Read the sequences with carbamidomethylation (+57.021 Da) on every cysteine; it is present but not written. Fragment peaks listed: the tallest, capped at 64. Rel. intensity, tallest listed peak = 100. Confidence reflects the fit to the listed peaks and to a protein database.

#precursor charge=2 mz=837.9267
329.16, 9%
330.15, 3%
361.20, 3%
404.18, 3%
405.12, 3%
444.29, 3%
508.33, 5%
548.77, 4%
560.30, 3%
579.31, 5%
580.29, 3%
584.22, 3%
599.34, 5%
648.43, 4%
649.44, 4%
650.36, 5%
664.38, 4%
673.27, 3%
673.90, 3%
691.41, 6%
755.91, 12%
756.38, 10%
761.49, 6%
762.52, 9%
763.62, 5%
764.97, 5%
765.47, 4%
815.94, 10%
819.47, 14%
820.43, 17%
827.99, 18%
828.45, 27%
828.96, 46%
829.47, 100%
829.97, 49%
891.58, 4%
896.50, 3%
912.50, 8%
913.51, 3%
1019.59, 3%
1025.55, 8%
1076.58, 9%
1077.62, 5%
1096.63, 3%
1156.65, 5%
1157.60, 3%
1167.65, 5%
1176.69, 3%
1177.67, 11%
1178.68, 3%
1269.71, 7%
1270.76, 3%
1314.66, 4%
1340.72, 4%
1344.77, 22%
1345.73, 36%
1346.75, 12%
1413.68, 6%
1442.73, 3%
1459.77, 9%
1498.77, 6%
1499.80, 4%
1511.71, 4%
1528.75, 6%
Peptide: QRNLSPAEEAAFVDK (0.99)
Modifications: none
Theoretical neutral mass: 1673.8373 Da
Mass error: +0.9 ppm
Intensity explained: 25%
Cleavages seen: 7 of 14
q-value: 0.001
Order not shown by the fragments: Q1-S5, P6-E8, D14-K15
Annotation:
- 361.20: y3
- 508.33: y4
- 579.31: y5
- 580.29: y5 isotope
- 599.34: b5
- 650.36: y6
- 755.91: b14-H2O++
- 761.49: y7-H2O
- 762.52: y7-NH3
- 763.62: y7-NH3 isotope
- 828.96: precursor-H2O++
- 891.58: y8-NH3
- 896.50: b8
- 1025.55: b9
- 1076.58: y10
- 1077.62: y10 isotope
- 1096.63: b10
- 1167.65: b11
- 1314.66: b12
- 1413.68: b13
- 1511.71: b14-NH3

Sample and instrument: The sample comes from Acidithiobacillus caldus. Experimental condition: material: planktonic cells. Enzymatic digestion was performed using trypsin. Instrument = LTQ Orbitrap Elite. The fragment scans are low resolution (about ±0.5 m/z).